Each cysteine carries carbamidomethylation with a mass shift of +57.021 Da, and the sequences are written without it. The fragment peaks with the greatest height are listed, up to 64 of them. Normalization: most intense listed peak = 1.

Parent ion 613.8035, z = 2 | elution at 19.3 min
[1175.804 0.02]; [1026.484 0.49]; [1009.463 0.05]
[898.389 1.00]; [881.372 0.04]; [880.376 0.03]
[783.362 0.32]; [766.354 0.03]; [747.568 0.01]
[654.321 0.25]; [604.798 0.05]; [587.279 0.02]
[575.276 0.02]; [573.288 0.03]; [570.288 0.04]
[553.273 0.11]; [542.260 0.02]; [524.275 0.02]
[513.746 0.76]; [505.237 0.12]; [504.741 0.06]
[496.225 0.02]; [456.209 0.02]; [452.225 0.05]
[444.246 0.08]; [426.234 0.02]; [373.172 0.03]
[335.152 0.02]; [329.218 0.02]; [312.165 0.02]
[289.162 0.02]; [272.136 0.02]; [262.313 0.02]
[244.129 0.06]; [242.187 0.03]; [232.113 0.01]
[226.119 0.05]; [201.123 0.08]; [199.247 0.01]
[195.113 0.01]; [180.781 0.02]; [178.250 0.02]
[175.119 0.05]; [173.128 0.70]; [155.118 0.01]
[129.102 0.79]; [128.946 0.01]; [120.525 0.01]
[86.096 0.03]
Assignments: 86.096 = immonium L/I | 173.128 = a2+ | 175.119 = y1+ | 201.123 = b2+ | 242.187 = int. IK | 272.136 = y2-NH3+ | 289.162 = y2+ | 329.218 = b3+ | 452.225 = y3+ | 504.741 = y8-H2O++ | 505.237 = y8-NH3++ | 513.746 = y8++ | 553.273 = y4+ | 570.288 = y9++ | 604.798 = precursor-H2O++ | 880.376 = y7-H2O+ | 898.389 = y7+ | 1009.463 = y8-NH3+ | 1026.484 = y8+
Top hit: SIKEESTYNR
Match probability: 0.99
PTMs: none; Elemental formula: C51H83N15O20; Theoretical neutral mass: 1225.5939 Da; Precursor mass error: -1.2 ppm; Protein match: ATPase (PIOMA14_I_1437, A0A0S3UKA3); Organism: Prevotella intermedia; Termini: one end was not made by the enzyme; Order not fixed by the main ion series: E4-S6

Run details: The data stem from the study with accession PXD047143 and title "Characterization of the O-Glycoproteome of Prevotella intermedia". The biological source of the sample is Prevotella intermedia ATCC 25611 = DSM 20706. Recorded for this sample: strain: ATCC 25611. Enzymatic digestion was performed using trypsin. MS/MS acquired on Orbitrap Fusion Lumos.